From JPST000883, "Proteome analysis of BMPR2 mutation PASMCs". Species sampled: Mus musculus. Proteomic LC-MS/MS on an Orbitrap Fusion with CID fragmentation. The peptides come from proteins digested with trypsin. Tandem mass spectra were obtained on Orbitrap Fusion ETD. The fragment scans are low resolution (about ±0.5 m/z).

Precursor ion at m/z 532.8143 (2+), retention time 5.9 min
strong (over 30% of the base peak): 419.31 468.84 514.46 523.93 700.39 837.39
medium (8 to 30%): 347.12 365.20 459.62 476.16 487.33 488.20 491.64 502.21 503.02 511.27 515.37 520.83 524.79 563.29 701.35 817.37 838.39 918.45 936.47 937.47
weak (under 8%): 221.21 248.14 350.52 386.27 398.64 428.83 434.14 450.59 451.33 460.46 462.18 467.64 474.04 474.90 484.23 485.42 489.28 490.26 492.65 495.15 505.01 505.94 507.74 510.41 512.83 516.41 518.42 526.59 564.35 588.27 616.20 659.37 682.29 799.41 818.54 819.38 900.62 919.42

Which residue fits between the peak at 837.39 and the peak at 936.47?
gap=99.08; residue=valine (V); residue mass=99.07

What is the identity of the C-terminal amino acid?
It is lysine (K).

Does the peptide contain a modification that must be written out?
No, nothing to report.

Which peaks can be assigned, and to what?
248.14 (y2 +TK); 462.18 (y4 +TL); 563.29 (y5 +T); 700.39 (y6 +H); 837.39 (y7 +H); 419.31 (y7++); 936.47 (y8 +V); 468.84 (y8++); 365.20 (b3 +KVH); 502.21 (b4 +H); 817.37 (b7 +TTL); 918.45 (b8 +T); 682.29 (y6-H2O); 347.12 (b3-H2O); 484.23 (b4-H2O); 799.41 (b7-H2O); 459.62 (b8++ or y8-H2O++); 523.93 (precursor-H2O++); 564.35 (y5 M+1); 701.35 (y6 M+1); 818.54 (b7 M+1); 838.39 (y7 M+1)

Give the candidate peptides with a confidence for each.
KVHHTTLTK - 0.99

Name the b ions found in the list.
b3, b4, b7 and b8.